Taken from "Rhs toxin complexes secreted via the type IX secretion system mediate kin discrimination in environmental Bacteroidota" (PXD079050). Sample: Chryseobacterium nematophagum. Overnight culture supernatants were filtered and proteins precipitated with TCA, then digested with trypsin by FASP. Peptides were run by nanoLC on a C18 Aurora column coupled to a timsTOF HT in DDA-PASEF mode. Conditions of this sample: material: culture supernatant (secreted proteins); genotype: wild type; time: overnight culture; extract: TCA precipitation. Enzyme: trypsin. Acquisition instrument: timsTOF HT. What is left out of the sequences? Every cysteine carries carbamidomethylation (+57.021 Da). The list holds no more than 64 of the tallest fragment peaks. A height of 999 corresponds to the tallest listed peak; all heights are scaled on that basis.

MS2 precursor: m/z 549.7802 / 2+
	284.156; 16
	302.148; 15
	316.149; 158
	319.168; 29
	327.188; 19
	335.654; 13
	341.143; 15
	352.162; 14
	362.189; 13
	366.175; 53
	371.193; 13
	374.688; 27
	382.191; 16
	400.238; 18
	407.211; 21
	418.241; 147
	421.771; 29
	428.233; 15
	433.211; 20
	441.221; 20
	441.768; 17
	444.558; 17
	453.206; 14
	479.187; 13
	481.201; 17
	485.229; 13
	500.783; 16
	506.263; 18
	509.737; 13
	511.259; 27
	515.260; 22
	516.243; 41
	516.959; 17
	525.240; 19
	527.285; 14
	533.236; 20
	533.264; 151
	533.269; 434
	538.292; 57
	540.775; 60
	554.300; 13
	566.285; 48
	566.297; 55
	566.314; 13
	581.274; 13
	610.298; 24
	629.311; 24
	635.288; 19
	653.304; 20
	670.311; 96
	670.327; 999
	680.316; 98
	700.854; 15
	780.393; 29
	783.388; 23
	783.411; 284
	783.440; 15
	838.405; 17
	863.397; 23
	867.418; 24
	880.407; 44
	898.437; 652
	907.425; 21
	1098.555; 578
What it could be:
#1 SIDIHDVSGR (prob. 0.99)
PTMs: none
Chemical formula: C45H75N15O17
Cleavages seen: 8 of 9
Protein: T9SS C-terminal target domain-containing protein (D1632_14900, A0A3M7L9F9)
Residues: 273-282
Measured neutral mass: 1097.546 Da
Peptide ends: one end was not made by the enzyme
Peak identities:
	284.156; 16 ?
	302.148; 15 y3-NH3
	316.149; 158 b3
	319.168; 29 y3
	327.188; 19 ?
	335.654; 13 ?
	341.143; 15 ?
	352.162; 14 HDV internal
	362.189; 13 ?
	366.175; 53 DIH internal
	371.193; 13 ?
	374.688; 27 ?
	382.191; 16 ?
	400.238; 18 ?
	407.211; 21 ?
	418.241; 147 y4
	421.771; 29 ?
	428.233; 15 ?
	433.211; 20 ?
	441.221; 20 ?
	441.768; 17 ?
	444.558; 17 ?
	453.206; 14 ?
	479.187; 13 ?
	481.201; 17 DIHD internal
	485.229; 13 ?
	500.783; 16 ?
	506.263; 18 y9(2+)
	509.737; 13 ?
	511.259; 27 ?
	515.260; 22 y5-H2O
	516.243; 41 y5-NH3
	516.959; 17 ?
	525.240; 19 ?
	527.285; 14 ?
	533.236; 20 ?
	533.264; 151 ?
	533.269; 434 y5
	538.292; 57 ?
	540.775; 60 prec-H2O(2+)
	554.300; 13 ?
	566.285; 48 ?
	566.297; 55 b5
	566.314; 13 ?
	581.274; 13 ?
	610.298; 24 ?
	629.311; 24 ?
	635.288; 19 ?
	653.304; 20 y6-NH3
	670.311; 96 ?
	670.327; 999 y6
	680.316; 98 ?
	700.854; 15 ?
	780.393; 29 b7
	783.388; 23 ?
	783.411; 284 y7
	783.440; 15 ?
	838.405; 17 ?
	863.397; 23 ?
	867.418; 24 b8
	880.407; 44 ?
	898.437; 652 y8
	907.425; 21 ?
	1098.555; 578 prec